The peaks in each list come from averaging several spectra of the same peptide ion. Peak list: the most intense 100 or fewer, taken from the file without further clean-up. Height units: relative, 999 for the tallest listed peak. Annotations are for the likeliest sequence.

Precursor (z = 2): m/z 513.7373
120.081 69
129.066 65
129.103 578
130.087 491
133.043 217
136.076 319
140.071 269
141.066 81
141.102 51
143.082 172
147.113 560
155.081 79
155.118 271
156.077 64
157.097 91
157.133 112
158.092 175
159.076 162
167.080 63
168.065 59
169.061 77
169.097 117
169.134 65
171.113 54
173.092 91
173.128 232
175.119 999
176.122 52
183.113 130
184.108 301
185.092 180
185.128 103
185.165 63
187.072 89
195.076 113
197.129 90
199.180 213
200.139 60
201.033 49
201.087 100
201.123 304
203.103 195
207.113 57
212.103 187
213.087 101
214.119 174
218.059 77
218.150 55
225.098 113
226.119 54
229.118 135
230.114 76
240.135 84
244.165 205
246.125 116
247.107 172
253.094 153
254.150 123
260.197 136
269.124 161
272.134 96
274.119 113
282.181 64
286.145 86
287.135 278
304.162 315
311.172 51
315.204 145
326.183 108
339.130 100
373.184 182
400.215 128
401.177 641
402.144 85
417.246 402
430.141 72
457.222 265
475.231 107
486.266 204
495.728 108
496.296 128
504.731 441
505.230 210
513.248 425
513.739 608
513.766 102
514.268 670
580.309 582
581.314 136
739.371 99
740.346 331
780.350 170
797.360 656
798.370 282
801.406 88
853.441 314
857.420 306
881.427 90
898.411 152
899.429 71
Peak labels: 175.119 -> y1 +R; 304.162 -> y2 +E; 417.246 -> y3 +I; 580.309 -> y4 +Y; 740.346 -> y5 +C[Carbamidomethyl]; 797.360 -> y6 +G; 898.411 -> y7 +T; 230.114 -> b2 +QT; 287.135 -> b3 +G; 158.092 -> y1-NH3; 400.215 -> y3-NH3; 212.103 -> b2-H2O; 213.087 -> b2-NH3; 269.124 -> b3-H2O; 430.141 -> b4-NH3; 504.731 -> precursor-H2O²⁺; 513.739 -> precursor²⁺; 133.043 -> Imm-C(cam); 136.076 -> Imm-Y; 176.122 -> y1 iso1; 505.230 -> precursor-H2O²⁺ iso1; 581.314 -> y4 iso1; 798.370 -> y6 iso1; 899.429 -> y7 iso1
Potential peptides: {"QTGC[Carbamidomethyl]YIER": 0.99}
Modifications: carbamidomethylation on C4
Chemical formula: C42H67N13O15S
Calculated mass: 1025.4600 Da
Intensity explained: 36%
Bond coverage: 7 of 7
Protein's organism: Escherichia coli
Residues the ladder does not order: none

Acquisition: Origin (species): Escherichia coli. Ion dissociation was performed by HCD.